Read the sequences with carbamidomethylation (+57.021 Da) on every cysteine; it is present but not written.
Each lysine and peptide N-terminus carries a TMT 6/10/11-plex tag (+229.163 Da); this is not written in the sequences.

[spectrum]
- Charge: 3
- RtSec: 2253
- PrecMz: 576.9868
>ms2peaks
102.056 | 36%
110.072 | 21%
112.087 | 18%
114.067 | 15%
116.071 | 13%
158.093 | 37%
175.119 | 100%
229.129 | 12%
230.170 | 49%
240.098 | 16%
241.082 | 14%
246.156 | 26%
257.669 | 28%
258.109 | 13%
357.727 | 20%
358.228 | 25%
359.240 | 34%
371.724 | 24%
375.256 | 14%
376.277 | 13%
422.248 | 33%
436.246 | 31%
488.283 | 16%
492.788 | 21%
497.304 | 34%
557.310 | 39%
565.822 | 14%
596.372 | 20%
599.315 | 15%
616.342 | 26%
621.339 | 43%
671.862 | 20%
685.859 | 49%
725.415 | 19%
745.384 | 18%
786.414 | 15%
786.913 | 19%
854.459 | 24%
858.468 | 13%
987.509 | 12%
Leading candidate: QRVEELEQELAR
Reliability: 99%
Elemental formula: C70[13C]4H126N21[15N]O25 | Calculated monoisotopic mass: 1727.9369 Da | Intensity explained: 79% | Cleavages seen: 10 of 11 | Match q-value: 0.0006 | Species: Mus musculus
Identified fragments:
mz,ion
175.119,y1
246.156,y2
359.240,y3
488.283,y4
616.342,y5
745.384,y6
858.468,y7
987.509,y8
358.228,b1
257.669,b2(2+)
371.724,b4(2+)
436.246,b5(2+)
492.788,b6(2+)
557.310,b7(2+)
621.339,b8(2+)
685.859,b9(2+)
158.093,y1-NH3
229.129,y2-NH3
599.315,y5-NH3
497.304,b2-NH3
596.372,b3-NH3
725.415,b4-NH3
854.459,b5-NH3
240.098,int. EQ-H2O
258.109,int. EQ
102.056,imm. E
112.087,imm. R-NH3
230.170,intact tag

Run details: Taxon: Mus musculus. Experimental condition: strain: C57BL/6 background; material: tibialis anterior muscle; health: mixed: healthy and Duchenne muscular dystrophy models; time: 80 weeks of age; multiplexed genotypes: wild type, mdx, mdx52 (3 mice each); fraction: IEF fraction 49. The digestion used trypsin. Instrument and fragmentation method: Q Exactive, HCD.